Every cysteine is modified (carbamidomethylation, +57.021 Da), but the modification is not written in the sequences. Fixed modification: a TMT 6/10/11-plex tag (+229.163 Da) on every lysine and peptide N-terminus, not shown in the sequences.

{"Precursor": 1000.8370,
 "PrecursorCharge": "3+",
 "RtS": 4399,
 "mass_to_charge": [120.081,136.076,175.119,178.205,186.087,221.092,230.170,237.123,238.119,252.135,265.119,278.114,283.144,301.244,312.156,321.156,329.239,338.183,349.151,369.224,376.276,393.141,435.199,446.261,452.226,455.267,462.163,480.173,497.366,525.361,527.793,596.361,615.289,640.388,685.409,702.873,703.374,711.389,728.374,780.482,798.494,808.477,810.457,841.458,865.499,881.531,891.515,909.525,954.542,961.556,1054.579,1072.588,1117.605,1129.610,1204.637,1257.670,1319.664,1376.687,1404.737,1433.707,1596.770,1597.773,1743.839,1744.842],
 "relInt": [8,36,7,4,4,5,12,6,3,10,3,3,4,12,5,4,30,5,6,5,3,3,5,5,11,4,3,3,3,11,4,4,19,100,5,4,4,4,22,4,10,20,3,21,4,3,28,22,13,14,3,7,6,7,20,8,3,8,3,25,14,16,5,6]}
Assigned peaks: y1 (175.119); y2 (338.183); y3 (452.226); y4 (615.289); y5 (728.374); y6 (841.458); y7 (954.542); y8 (1117.605); y9 (1204.637); y10 (1319.664); y11 (1376.687); y12 (1433.707); y13 (1596.770); y14 (1743.839); b1 (329.239); b3 (525.361); b4 (640.388); b6 (808.477); b7 (909.525); b8 (1072.588); b9 (1129.610); b10 (1257.670); b11 (1404.737); y2-NH3 (321.156); y3-NH3 (435.199); b7-H2O (891.515); b8-H2O (1054.579); a1 (301.244); a3 (497.366); a6 (780.482); a7 (881.531); int. GQ (186.087); int. YG (221.092); int. TY-CO (237.123); int. TY (265.119); int. YN (278.114); int. PVD (312.156); int. YGQ (349.151); int. YGGD (393.141); immonium F (120.081); immonium Y (136.076); whole tag (230.170); y13 M+1 (1597.773); y14 M+1 (1744.842)
Proposed sequence: VPVDPATYGQFYGGDSYIILYNYR, probability 99%
Modified residues: only the fixed ones | Bonds covered: 21 of 23 | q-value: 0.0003 | Residues whose order the peaks leave open: P2-V3, P5-A6

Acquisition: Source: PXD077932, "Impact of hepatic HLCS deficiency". The sample under study is from Mus musculus. Sample conditions: run type: fraction series; material: liver; genotype: Hlcs floxed; time: 24 h fasted; tmt mix: eGFP-injected control and iCre-injected Hlcs liver knockout; fraction: 9. Digestion: trypsin. Fragment spectra were generated by HCD and measured on Orbitrap Fusion Lumos.